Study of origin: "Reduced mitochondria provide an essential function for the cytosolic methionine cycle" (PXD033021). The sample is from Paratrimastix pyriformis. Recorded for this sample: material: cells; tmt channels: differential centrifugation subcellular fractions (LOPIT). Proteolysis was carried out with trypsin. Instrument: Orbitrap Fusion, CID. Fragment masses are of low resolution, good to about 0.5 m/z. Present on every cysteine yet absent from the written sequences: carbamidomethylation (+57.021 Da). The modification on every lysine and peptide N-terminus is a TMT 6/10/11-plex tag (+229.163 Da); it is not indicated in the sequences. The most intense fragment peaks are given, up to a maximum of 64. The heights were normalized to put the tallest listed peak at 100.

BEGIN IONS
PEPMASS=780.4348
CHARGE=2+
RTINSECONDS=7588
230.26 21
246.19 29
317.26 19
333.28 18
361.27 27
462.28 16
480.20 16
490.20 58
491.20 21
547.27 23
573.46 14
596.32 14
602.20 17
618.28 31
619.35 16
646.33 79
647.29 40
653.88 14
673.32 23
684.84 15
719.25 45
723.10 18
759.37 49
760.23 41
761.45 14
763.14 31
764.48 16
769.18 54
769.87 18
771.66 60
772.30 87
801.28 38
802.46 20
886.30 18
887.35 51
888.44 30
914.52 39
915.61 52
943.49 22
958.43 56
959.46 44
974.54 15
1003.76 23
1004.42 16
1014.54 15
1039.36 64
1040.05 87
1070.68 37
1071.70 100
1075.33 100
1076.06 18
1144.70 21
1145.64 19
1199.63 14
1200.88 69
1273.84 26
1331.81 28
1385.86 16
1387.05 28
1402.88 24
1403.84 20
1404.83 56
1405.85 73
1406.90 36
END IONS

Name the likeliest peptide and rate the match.
1) MEGVLQAWQLR [0.99]

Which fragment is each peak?
646.33 [b_4] | 771.66 [parent-H2O^2] | 490.20 [b_2] | 958.43 [b_7] | 887.35 [b_6] | 759.37 [b_5] | 959.46 [b_7 13C] | 647.29 [b_4 13C] | 914.52 [y_7] | 801.28 [y_6] | 1070.68 [y_9] | 618.28 [a_4] | 888.44 [b_6 13C] | 361.27 [b_1] | 547.27 [b_3] | 673.32 [y_5] | 491.20 [b_2 13C] | 802.46 [y_6 13C] | 333.28 [a_1] | 602.20 [y_4] | 462.28 [a_2] | 1199.63 [y_10]

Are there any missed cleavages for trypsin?
No missed sites.

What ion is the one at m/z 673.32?
The peak at m/z 673.32 belongs to y_5, i.e. the last 5 residues (AWQLR), charge 1+.

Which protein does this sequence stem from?
TAR RNA loop binding protein (PAPYR_5422, A0ABQ8UJA2), residues 519 to 529.